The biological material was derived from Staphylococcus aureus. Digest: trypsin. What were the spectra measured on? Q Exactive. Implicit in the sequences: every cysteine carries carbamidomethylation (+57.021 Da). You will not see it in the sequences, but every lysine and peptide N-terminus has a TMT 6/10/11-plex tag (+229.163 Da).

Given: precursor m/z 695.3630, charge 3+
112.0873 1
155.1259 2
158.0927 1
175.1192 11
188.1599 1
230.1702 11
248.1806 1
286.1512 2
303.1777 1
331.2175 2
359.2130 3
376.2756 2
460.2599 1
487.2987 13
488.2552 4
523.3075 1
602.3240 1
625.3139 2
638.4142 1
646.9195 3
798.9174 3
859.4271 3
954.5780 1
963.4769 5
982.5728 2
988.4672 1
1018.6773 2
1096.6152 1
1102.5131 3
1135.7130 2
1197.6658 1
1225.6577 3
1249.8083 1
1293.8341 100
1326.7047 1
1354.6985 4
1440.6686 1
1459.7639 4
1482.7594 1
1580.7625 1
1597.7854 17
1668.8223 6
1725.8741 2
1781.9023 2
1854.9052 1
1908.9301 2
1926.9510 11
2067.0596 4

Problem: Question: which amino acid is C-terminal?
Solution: That is arginine (R).

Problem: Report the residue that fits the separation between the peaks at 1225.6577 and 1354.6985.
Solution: The interval measures 129.0408 and matches glutamate (E), residue mass 129.0426.

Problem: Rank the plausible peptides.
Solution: EEHKNEEQDAIQR - 0.99

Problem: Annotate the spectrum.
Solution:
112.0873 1 imm R-NH3
155.1259 2 ?
158.0927 1 y1-NH3
175.1192 11 y1
188.1599 1 ?
230.1702 11 whole tag
248.1806 1 ?
286.1512 2 y2-NH3
303.1777 1 y2
331.2175 2 a1
359.2130 3 b1
376.2756 2 ?
460.2599 1 a2
487.2987 13 y4
488.2552 4 b2
523.3075 1 ?
602.3240 1 y5
625.3139 2 b3
638.4142 1 ?
646.9195 3 ?
798.9174 3 y11++
859.4271 3 y7
954.5780 1 a4
963.4769 5 ?
982.5728 2 b4
988.4672 1 y8
1018.6773 2 ?
1096.6152 1 b5
1102.5131 3 y9
1135.7130 2 ?
1197.6658 1 a6
1225.6577 3 b6
1249.8083 1 ?
1293.8341 100 ?
1326.7047 1 a7
1354.6985 4 b7
1440.6686 1 ?
1459.7639 4 y10
1482.7594 1 b8
1580.7625 1 b9-NH3
1597.7854 17 b9
1668.8223 6 b10
1725.8741 2 y12
1781.9023 2 b11
1854.9052 1 ?
1908.9301 2 ?
1926.9510 11 ?
2067.0596 4 ?